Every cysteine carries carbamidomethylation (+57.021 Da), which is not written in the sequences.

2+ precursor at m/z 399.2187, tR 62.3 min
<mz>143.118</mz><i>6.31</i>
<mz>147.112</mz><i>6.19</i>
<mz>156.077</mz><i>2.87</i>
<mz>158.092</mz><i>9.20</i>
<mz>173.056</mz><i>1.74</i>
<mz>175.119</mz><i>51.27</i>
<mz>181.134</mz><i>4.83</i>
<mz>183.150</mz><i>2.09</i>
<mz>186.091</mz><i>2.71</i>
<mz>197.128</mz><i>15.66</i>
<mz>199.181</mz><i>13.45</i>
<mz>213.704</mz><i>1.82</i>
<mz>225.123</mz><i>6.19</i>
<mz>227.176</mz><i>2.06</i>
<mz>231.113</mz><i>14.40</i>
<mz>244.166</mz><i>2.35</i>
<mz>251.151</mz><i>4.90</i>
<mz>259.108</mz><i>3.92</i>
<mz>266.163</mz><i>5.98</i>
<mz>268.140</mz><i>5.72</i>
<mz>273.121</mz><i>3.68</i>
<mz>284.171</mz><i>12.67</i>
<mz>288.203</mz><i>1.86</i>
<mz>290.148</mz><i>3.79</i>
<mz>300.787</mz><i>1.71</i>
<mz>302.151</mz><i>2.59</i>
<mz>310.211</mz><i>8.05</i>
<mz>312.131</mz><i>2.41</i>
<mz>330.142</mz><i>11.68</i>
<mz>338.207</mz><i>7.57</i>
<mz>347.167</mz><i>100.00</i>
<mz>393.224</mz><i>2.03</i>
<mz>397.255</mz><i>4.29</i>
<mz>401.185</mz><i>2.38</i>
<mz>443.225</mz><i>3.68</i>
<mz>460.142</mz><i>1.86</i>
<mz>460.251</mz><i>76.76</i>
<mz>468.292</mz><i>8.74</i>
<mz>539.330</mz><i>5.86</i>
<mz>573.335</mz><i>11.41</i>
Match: (pyro)-QFAAIHK
Est. probability: 0.99
Calculated monoisotopic mass: 796.4232 Da | Intensity explained: 19% | Bond coverage: 5 of 6 | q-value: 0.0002 | Taxon: Rattus norvegicus | Observed mass: 796.423 Da
What each peak is: 147.112 y1; 231.113 a2; 259.108 b2; 266.163 y2-H2O; 284.171 y2; 302.151 a3; 312.131 b3-H2O; 330.142 b3; 397.255 y3; 401.185 b4; 468.292 y4; 539.330 y5

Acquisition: Source organism: Rattus norvegicus. Recorded for this sample: strain: Sprague-Dawley; material: liver; treatment: disulfiram; dose: 100 mg/kg body weight; medium: standard diet; time: 12 weeks. Enzyme: trypsin. The spectra come from Q Exactive, and fragmentation was by HCD.